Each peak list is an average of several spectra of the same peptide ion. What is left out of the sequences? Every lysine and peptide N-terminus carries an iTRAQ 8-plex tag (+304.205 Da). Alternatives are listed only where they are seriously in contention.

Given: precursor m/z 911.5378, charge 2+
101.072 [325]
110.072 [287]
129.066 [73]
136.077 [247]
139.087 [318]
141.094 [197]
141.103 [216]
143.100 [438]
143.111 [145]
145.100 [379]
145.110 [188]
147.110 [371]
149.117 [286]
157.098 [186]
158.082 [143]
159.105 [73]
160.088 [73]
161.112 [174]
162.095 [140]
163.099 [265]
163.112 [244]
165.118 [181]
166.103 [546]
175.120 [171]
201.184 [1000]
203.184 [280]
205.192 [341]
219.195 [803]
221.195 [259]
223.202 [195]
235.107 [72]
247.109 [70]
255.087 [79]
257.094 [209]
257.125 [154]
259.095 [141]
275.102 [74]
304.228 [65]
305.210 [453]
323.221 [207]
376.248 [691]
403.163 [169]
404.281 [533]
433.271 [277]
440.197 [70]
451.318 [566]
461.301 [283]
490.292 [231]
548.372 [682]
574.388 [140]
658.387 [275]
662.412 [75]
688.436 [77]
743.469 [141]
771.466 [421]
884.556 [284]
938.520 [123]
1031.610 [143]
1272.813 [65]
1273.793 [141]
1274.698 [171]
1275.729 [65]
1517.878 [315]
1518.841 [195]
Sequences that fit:
* AGGPALLFENPK - 99%
Formula: C70[13C]14H136N20[15N]2O22
Matched intensity: 28%
From protein: 3-octaprenyl-4-hydroxybenzoate carboxy-lyase (ubiD, P0AAB4)
Position in protein: 45-56
Protein's organism: Escherichia coli
Labelled peaks:
451.32  y1
548.37  y2
662.41  y3
938.52  y5
376.25  b1
433.27  b2
490.29  b3
658.39  b5
771.47  b6
884.56  b7
1031.61  b8
1274.70  b10
743.47  a6
305.21  whole tag

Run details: The biological material was derived from Escherichia coli. The technique used to fragment the peptides was HCD.